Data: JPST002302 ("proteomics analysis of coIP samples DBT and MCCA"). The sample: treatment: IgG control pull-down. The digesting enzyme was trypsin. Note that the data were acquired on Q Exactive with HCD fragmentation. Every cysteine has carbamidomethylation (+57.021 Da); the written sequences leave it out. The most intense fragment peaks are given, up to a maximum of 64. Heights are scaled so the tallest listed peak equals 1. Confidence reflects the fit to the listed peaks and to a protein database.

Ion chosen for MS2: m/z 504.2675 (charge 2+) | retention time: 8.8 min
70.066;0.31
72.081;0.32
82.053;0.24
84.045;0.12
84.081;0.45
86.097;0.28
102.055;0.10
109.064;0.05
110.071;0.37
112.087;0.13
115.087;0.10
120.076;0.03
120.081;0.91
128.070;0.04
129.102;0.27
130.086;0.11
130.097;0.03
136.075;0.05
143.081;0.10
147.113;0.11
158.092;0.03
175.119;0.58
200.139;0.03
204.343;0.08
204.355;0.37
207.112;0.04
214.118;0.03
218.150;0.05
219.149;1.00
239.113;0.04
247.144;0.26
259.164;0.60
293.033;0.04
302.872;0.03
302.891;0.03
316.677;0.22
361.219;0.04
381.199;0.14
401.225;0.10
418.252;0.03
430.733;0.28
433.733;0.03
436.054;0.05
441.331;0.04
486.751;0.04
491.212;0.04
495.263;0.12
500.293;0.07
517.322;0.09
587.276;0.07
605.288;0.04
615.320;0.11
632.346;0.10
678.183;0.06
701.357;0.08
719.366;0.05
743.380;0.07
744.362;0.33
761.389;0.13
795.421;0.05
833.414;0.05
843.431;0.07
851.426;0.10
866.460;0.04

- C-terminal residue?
  Arginine, i.e. R.

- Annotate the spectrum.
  {"175.119": "y1", "418.252": "y3", "517.322": "y4", "259.164": "y4++", "632.346": "y5", "316.677": "y5++", "761.389": "y6", "381.199": "y6++", "430.733": "y7++", "247.144": "b2", "491.212": "b4", "833.414": "b7", "158.092": "y1-NH3", "401.225": "y3-NH3", "500.293": "y4-NH3", "615.320": "y5-NH3", "743.380": "y6-H2O", "744.362": "y6-NH3", "843.431": "y7-NH3", "219.149": "a2", "495.263": "parent-H2O++", "72.081": "imm V", "84.045": "imm E-H2O", "102.055": "imm E", "112.087": "imm R-NH3", "120.081": "imm F"}

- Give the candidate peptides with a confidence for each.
  FVEDVSRR (99%)

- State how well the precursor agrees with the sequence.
  Calculated m/z 504.2671 implies an error of +0.8 ppm.

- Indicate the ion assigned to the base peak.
  You are looking at a2 at m/z 219.149, which corresponds to the first 2 residues (FV), charge 1+, minus CO.